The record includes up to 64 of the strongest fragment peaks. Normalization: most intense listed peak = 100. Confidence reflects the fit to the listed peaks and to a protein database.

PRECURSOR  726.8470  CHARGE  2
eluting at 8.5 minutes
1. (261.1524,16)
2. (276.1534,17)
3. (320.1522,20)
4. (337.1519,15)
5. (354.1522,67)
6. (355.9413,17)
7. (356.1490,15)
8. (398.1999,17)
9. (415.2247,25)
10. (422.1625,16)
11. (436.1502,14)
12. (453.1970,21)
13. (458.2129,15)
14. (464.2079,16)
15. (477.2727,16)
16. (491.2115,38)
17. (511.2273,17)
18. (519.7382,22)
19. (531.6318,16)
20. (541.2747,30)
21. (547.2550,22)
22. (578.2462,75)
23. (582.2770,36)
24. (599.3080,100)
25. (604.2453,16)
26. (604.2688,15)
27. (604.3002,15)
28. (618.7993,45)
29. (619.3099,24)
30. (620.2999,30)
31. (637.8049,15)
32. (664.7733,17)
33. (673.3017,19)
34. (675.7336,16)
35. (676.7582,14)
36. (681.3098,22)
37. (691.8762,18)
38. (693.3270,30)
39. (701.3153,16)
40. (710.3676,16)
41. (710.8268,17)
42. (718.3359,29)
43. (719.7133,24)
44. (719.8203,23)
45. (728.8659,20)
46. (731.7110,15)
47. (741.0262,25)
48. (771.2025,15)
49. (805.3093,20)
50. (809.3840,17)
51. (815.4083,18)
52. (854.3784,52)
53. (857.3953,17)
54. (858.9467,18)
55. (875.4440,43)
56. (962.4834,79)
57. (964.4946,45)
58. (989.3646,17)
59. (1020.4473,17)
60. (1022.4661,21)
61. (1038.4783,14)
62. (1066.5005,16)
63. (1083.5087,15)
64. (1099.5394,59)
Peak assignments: 261.1524 [y2+], 354.1522 [b3+], 356.1490 [int SPGN], 398.1999 [y4-NH3+], 415.2247 [y4+], 491.2115 [b4+], 519.7382 [b9++], 578.2462 [b5+], 582.2770 [y6-NH3+], 599.3080 [y6+], 618.7993 [y11++], 718.3359 [precursor-NH3++], 875.4440 [y8+], 962.4834 [y9+], 1038.4783 [b9+], 1099.5394 [y10+]
Candidates, best first:
* CLHHSIYPSPGNK (very strong, 99%)
Modifications: none
Molecular formula: C64H97N19O18S
Mass error: -12.7 ppm
Intensity explained: 42%
Order not fixed by the main ion series: C1-L2, I6-Y7, P8-S9, P10-G11, N12-K13

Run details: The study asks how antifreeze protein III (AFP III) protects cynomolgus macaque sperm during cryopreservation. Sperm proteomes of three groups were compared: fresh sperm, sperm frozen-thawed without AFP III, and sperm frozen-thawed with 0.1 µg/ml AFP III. Experimental condition: organism: Macaca fascicularis; material: sperm. The protein sample was treated with trypsin for digestion. Spectra from timsTOF Pro.